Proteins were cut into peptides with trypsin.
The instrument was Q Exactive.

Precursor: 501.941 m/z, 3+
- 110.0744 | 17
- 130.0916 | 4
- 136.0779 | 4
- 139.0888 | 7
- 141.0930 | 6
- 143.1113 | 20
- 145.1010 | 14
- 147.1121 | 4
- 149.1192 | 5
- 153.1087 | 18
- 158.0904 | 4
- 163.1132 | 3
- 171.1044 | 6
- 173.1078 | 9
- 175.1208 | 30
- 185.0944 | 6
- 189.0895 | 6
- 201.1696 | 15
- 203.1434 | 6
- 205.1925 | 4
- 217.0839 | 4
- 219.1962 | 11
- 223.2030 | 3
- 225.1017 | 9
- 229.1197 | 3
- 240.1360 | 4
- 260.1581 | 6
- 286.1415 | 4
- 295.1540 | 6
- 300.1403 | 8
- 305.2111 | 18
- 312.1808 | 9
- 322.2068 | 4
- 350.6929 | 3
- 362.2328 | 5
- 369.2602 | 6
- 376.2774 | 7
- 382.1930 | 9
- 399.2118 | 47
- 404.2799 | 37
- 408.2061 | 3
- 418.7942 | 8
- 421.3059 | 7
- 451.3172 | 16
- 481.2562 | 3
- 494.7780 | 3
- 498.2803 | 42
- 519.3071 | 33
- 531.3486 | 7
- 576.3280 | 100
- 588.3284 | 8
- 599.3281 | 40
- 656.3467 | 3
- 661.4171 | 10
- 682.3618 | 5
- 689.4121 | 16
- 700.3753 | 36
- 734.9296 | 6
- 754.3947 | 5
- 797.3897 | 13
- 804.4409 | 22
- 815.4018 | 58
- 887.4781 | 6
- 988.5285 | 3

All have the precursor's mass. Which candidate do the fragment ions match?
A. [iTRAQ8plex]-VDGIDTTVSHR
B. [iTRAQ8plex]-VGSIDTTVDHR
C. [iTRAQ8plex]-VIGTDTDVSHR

A.

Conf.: 0.99
Interpreted peaks: b(3) 576.3280; y(7) 815.4018; y(3) 399.2118; y(4) 498.2803; y(5) 599.3281; b(1) 404.2799; y(6) 700.3753; b(2) 519.3071; y(1) 175.1208; b(5) 804.4409; intact tag 305.2111; b(4) 689.4121; y(7)-18 797.3897; a(4) 661.4171; y(2) 312.1808; y(2)-17 295.1540; b(6)-18 887.4781; int(DT-28) 189.0895; y(6)-18 682.3618; int(DGI) 286.1415; int(DT) 217.0839; y(1)-17 158.0904; y(4)-17 481.2562; int(ID) 229.1197; y(6)(2+) 350.6929; y(7)(2+) 408.2061; b(10)-18(2+) 656.3467; b(7)-18 988.5285